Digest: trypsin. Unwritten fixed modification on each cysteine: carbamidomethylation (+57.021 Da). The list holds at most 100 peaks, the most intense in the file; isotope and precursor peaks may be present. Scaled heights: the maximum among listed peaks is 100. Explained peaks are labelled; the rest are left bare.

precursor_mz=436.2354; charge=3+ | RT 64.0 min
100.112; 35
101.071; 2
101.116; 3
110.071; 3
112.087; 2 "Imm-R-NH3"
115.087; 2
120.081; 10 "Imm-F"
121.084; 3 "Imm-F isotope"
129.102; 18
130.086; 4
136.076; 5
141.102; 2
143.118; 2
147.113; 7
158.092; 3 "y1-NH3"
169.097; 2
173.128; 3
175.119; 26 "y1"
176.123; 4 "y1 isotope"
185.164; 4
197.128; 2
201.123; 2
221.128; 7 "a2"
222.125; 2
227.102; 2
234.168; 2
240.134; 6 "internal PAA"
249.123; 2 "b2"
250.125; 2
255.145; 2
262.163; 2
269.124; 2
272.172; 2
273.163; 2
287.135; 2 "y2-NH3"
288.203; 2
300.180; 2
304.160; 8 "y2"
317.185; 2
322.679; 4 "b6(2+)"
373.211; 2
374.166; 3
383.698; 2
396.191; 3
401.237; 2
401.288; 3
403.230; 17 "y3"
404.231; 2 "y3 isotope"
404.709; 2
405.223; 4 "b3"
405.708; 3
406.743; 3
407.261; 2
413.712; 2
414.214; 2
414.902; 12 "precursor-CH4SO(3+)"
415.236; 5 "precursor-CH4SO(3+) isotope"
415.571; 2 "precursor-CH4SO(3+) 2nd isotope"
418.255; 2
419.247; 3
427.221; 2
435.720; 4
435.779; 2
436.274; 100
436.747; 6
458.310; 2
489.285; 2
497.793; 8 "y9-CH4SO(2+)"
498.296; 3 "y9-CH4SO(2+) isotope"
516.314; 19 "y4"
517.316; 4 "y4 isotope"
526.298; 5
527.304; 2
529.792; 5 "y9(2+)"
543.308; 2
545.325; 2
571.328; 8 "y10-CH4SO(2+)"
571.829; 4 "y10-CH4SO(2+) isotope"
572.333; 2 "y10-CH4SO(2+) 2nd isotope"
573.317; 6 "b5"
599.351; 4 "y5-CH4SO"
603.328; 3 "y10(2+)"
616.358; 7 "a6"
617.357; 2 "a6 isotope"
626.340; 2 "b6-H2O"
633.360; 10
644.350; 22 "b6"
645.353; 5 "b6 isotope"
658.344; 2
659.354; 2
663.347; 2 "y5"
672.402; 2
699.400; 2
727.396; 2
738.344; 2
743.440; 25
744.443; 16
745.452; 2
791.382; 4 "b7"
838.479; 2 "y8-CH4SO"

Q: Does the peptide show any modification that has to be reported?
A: Yes. Mods: oxidation on M7.

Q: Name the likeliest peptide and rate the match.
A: TFRPAAM[+15.9949]LVER (99%)

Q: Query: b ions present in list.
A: b2, b3, b5, b6 and b7.

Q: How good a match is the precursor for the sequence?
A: The calculated m/z equals 436.2361; accordingly, the error equals -1.5 ppm.

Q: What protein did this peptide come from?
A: Laminin subunit beta-2 (Lamb2, Q61292), residues 157 to 167.